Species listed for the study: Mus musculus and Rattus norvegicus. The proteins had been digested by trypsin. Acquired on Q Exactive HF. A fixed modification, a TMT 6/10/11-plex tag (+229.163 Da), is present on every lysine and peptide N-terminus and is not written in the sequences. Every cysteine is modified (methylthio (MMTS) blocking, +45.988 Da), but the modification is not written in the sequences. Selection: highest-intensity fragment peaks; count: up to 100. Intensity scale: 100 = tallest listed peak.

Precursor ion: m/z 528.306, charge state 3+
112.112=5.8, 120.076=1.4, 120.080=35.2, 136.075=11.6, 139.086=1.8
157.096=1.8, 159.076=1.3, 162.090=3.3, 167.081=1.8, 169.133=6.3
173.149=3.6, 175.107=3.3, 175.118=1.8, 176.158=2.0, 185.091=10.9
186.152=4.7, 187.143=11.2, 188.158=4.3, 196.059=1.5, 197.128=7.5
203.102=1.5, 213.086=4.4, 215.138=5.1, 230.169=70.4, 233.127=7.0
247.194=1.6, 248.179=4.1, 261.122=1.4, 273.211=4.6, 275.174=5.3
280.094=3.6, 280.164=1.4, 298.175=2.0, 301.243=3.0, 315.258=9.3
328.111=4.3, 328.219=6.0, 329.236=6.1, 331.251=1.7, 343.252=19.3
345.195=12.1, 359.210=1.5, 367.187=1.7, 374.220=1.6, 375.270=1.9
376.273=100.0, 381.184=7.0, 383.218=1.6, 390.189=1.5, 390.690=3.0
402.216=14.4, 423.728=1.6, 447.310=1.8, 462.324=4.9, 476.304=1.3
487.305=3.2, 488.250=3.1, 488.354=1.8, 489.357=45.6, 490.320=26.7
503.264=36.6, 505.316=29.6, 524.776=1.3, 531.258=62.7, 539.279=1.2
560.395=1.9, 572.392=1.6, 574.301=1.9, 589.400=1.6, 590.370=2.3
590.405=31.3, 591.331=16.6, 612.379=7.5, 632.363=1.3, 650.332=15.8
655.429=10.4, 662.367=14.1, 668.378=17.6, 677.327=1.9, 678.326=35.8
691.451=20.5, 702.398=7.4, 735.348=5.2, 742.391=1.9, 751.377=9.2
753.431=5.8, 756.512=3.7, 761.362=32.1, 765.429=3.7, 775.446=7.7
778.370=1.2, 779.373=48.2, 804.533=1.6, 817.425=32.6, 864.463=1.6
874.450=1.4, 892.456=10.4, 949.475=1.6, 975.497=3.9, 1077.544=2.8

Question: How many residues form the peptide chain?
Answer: 10 amino acid residues.

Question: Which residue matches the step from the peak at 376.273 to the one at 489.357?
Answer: Spacing 113.084 -> leucine or isoleucine (L/I), residue mass 113.084.

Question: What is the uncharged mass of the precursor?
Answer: 1581.896 Da = 3 × (m/z − 1.00728).

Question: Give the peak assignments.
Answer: y1 = 376.27, tag ion = 230.17, b3 = 531.26, b5 = 779.37, y2 = 489.36, a3 = 503.26, b4 = 678.33, Imm-F = 120.08, b5-18 = 761.36, y3 = 590.41, y4 = 691.45, a4 = 650.33, b2 = 402.22, b1 = 345.20, TL-28 internal = 187.14, TT-18 internal = 185.09, b6 = 892.46, a5 = 751.38, TL-18 internal = 197.13, TL internal = 215.14, b7-18 = 975.50, TT-28 internal = 175.11, y5 = 804.53, a6 = 864.46, a2 = 374.22, y3-18 = 572.39, TT internal = 203.10, b6-18 = 874.45

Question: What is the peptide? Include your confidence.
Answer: DGEFTLTTLK
Estimated probability: 99%
Likely co-fragmented peptide: LFPDDPYEK (3+, m/z 527.95): b2 = 490.32, y2 = 505.32, y3 = 668.38, b4 = 702.40, y4 = 765.43, b5 = 817.43, b7 = 1077.54